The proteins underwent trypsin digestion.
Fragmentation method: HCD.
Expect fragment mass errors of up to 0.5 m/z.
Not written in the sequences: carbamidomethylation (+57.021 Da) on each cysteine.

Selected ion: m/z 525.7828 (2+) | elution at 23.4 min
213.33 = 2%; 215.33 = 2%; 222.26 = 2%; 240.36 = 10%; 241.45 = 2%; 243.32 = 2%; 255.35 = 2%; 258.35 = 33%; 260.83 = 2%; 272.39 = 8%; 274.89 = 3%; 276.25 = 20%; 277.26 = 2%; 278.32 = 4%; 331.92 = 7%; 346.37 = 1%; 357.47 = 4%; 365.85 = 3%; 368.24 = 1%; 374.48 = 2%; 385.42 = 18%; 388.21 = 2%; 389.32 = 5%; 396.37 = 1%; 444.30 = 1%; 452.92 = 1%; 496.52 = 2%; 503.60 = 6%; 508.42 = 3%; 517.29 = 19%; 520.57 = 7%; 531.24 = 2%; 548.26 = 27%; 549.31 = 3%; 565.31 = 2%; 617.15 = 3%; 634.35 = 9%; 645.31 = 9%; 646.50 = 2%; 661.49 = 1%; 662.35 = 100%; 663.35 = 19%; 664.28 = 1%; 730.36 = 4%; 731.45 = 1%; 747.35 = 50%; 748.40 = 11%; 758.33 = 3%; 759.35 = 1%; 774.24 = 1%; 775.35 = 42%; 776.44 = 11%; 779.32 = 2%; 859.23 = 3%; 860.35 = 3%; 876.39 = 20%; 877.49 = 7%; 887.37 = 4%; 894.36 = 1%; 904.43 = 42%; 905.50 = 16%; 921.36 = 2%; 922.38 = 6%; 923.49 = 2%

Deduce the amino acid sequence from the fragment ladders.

The precursor has m/z 525.7828 and charge 2+, which gives a neutral mass of 1049.551 Da.

b fragments, read from the N-terminus, starting with one proton (1.007):
b2 272.39: +271.38 = perhaps D + R (order unknown)
b3 385.42: +113.03 = L/I
b4 548.26: +162.84 = Y
b5 662.35: +114.09 = N
b6 775.35: +113.00 = L/I
b7 904.43: +129.08 = E
The gap from the last b ion to the whole peptide (MH+, less water) is 128.12, which corresponds to K/Q

Combined: [271.38]LYNLE(K/Q). These steps give only the mass of each gap. Leu and Ile weigh the same, so both are written L.

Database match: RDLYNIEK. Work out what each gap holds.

The gap of 271.38 is RD, calculated 271.128.
Whole peptide: calculated 1049.551 Da, measured 1049.551.

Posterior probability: 0.99
Peak annotations: 276.25 is y2, 389.32 is y3, 272.39 is b2, 385.42 is b3, 548.26 is b4, 662.35 is b5, 775.35 is b6, 904.43 is b7, 255.35 is b2-NH3, 645.31 is b5-NH3, 758.33 is b6-NH3, 887.37 is b7-NH3, 357.47 is a3, 634.35 is a5, 876.39 is y7-H2O or a7, 549.31 is b4 isotope, 646.50 is b5-NH3 isotope, 663.35 is b5 isotope, 759.35 is b6-NH3 isotope, 776.44 is b6 isotope, 905.50 is b7 isotope